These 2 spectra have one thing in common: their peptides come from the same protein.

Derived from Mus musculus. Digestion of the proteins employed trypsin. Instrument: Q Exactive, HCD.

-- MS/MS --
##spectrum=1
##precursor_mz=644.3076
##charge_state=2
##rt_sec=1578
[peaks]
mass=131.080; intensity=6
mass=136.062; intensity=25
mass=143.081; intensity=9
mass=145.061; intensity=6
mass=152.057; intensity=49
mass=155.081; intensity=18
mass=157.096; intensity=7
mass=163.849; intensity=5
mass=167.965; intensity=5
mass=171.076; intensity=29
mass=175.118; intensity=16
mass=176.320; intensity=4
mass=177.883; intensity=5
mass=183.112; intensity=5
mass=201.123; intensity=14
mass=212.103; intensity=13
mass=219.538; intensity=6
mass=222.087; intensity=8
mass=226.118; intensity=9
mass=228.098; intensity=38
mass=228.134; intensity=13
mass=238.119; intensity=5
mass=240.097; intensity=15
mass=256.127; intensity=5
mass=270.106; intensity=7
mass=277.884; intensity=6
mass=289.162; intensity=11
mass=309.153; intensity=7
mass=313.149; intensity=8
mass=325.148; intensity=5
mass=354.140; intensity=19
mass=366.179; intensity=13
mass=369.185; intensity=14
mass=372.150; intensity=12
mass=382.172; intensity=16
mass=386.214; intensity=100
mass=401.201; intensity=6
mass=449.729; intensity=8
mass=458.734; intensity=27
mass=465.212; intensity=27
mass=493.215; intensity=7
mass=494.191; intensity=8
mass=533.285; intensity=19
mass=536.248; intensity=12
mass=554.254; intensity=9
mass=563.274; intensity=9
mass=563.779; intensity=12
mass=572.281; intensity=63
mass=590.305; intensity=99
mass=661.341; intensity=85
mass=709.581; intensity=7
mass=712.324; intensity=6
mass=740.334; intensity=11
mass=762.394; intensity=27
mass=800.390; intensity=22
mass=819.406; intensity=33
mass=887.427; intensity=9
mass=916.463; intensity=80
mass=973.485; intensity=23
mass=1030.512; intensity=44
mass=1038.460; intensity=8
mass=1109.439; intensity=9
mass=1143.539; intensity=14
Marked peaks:
mz,ion
143.081,int P(+15.99)G-CO
145.061,b2
155.081,int GP
171.076,int P(+15.99)G
175.118,y1
212.103,int GGP
228.098,int P(+15.99)GG
238.119,int PGT-H2O
240.097,b3-H2O
256.127,int PGT
289.162,y3
313.149,int GPGT
325.148,int P(+15.99)GGP
354.140,b5-H2O
369.185,y4-NH3
372.150,b5
382.172,int P(+15.99)GGPG
386.214,y4
401.201,y9-H2O++
449.729,y10-H2O++
458.734,y10++
533.285,y5
563.274,y13-H2O++
563.779,y13-H2O++ iso1
572.281,y13++
590.305,y6
661.341,y7
762.394,y8
819.406,y9
916.463,y10
973.485,y11
1030.512,y12
1038.460,b13-H2O
1143.539,y13
Shortlist: {"GSP(+15.99)GGPGTAGFPGGR": "90%"}

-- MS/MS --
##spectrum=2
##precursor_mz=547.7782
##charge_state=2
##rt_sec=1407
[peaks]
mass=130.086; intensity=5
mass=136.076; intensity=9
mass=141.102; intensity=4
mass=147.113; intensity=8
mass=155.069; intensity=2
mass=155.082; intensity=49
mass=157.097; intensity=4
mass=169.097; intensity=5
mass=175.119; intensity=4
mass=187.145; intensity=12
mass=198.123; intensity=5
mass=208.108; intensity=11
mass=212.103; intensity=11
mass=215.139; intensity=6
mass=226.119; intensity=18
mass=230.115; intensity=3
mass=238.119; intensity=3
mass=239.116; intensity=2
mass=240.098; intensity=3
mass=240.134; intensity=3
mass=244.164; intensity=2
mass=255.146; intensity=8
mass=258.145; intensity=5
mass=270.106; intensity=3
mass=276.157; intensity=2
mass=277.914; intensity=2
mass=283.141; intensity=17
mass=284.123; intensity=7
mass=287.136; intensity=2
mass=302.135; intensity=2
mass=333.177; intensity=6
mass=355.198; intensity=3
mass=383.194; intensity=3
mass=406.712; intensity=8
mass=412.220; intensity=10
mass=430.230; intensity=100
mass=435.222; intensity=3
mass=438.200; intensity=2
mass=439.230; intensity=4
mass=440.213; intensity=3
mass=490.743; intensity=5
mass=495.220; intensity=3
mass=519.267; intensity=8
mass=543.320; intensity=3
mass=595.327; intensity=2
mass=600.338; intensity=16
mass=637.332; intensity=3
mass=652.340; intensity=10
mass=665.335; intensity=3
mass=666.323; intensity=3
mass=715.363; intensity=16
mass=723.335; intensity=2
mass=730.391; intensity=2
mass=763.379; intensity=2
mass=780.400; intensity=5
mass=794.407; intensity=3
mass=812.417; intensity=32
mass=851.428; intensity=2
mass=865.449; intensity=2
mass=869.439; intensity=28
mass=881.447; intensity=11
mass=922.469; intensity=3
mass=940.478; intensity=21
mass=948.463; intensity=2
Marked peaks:
mz,ion
130.086,y1-NH3
141.102,int PA-CO
147.113,y1
155.082,b2
169.097,int PA
198.123,a3
208.108,b3-H2O
226.119,b3
255.146,a4
258.145,y2-H2O
276.157,y2
283.141,b4
284.123,int PGE
333.177,y3
383.194,int PN(+0.98)GI
406.712,y8++
412.220,y4-H2O
430.230,y4
435.222,y9++
438.200,int PAGPN(+0.98)
495.220,b6
519.267,y11++
543.320,y5
600.338,y6
715.363,y7
794.407,y8-H2O
812.417,y8
851.428,y9-H2O
869.439,y9
922.469,y10-H2O
940.478,y10
Shortlist: {"GPAGPN(+0.98)GIPGEK": "99%"}

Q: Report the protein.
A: Collagen alpha-1(III) chain (Col3a1, P08121).

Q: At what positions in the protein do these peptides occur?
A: GPAGPNGIPGEK (491-502), GSPGGPGTAGFPGGR (863-877).

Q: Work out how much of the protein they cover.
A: The sequence coverage is 27 of 1464 residues, equal to 2%.